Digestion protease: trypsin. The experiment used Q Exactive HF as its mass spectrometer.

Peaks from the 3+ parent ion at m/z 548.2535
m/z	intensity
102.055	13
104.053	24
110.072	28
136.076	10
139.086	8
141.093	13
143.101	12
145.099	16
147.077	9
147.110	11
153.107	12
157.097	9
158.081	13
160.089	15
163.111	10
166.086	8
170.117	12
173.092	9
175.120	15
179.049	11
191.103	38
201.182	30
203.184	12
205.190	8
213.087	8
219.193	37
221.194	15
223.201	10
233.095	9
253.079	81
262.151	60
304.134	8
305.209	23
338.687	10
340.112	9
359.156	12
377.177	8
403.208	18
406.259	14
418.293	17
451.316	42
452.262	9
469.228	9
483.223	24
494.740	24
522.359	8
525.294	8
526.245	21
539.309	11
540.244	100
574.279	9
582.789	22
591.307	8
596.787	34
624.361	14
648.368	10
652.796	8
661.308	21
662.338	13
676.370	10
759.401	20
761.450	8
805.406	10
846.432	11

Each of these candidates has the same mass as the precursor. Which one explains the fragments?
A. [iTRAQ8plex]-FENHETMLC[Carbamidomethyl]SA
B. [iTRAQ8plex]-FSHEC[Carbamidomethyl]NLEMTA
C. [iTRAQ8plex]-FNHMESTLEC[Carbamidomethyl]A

B fits best. For the b and y ions, the match counts are 0 for A, 10 for B and 0 for C.

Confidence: 99%
Assignments: 540.244 b6^2; 191.103 y2; 596.787 b7^2; 110.072 immonium H; 483.223 b5^2; 104.053 immonium M; 305.209 tag ion; 661.308 b8^2; 403.208 b4^2; 102.055 immonium E; 539.309 b2; 648.368 a3; 338.687 b3^2; 676.370 b3; 805.406 b4; 173.092 y2-H2O; 652.796 b8-NH3^2; 304.134 y3-H2O